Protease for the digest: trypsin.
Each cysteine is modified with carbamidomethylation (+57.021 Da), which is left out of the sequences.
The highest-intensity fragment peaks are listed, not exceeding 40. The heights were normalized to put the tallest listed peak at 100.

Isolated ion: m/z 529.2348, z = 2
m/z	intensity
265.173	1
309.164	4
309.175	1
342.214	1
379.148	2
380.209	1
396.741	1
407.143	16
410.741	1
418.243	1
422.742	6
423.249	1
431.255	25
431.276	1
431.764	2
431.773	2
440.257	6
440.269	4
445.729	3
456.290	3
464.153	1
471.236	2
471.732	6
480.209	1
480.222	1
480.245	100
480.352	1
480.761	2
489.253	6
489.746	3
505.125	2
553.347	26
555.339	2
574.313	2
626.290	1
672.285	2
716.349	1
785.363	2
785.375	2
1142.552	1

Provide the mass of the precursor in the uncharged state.
It is 1056.455 Da, since (m/z − 1.00728) × 2 gives that value.

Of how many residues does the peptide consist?
Length: 8 residues.

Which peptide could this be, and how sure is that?
1) S[+79.9663]RT[+79.9663]PPAIR, high

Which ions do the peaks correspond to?
342.214 y3-NH3 | 396.741 y7-H3PO4++ | 407.143 b3-H3PO4 | 445.729 y7++ | 456.290 y4 | 480.245 p-H3PO4++ | 505.125 b3 | 553.347 y5 | 672.285 b6-H3PO4 | 716.349 y6-H2O | 785.375 b7-H3PO4

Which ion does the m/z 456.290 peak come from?
Peak m/z 456.290 -> y4: the last 4 residues (PAIR), charge 1+.